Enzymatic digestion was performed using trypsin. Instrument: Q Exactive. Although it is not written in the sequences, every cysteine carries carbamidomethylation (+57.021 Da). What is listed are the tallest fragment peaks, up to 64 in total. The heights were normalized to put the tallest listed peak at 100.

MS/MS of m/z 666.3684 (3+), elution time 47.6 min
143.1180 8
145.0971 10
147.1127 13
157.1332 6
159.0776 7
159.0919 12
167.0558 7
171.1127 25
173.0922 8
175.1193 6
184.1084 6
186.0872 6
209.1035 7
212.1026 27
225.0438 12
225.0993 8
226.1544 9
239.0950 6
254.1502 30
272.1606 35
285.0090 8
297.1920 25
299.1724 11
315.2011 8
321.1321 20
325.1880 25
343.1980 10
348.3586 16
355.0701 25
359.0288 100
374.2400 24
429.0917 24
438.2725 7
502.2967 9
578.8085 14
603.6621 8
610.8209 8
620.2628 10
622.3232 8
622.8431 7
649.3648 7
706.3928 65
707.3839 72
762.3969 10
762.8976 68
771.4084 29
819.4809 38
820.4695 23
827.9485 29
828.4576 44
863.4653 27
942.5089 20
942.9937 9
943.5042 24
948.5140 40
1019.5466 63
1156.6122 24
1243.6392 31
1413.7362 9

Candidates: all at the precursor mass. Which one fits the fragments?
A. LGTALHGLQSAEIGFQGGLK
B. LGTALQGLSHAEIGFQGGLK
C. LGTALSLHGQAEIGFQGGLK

B, namely LGTALQGLSHAEIGFQGGLK. b and y ions matched: 16 for A, 22 for B and 16 for C.

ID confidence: near certain
Peaks accounted for:
- y1 +K, 147.1127
- y4 +GGL, 374.2400
- y5 +Q, 502.2967
- y6 +F, 649.3648
- y6++, 325.1880
- y7 +G, 706.3928
- y8 +I, 819.4809
- y9 +E, 948.5140
- y10 +A, 1019.5466
- y11 +H, 1156.6122
- y11++, 578.8085
- y12 +S, 1243.6392
- y12++, 622.3232
- y14 +GL, 1413.7362
- y14++, 707.3839
- y15++ +Q, 771.4084
- y16++ +L, 827.9485
- y17++ +A, 863.4653
- y19++ +GT, 942.5089
- b2 +LG, 171.1127
- b3 +T, 272.1606
- b4 +A, 343.1980
- y15-H2O++, 762.3969
- y15-NH3++, 762.8976
- b3-H2O, 254.1502
- b5-H2O, 438.2725
- a2, 143.1180
- a4, 315.2011
- int. TA-CO, 145.0971
- int. GT, 159.0776
- int. TA, 173.0922
- int. QG, 186.0872
- int. HA, 209.1035
- int. SH, 225.0993
- int. LQG, 299.1724
- y16++ isotope, 828.4576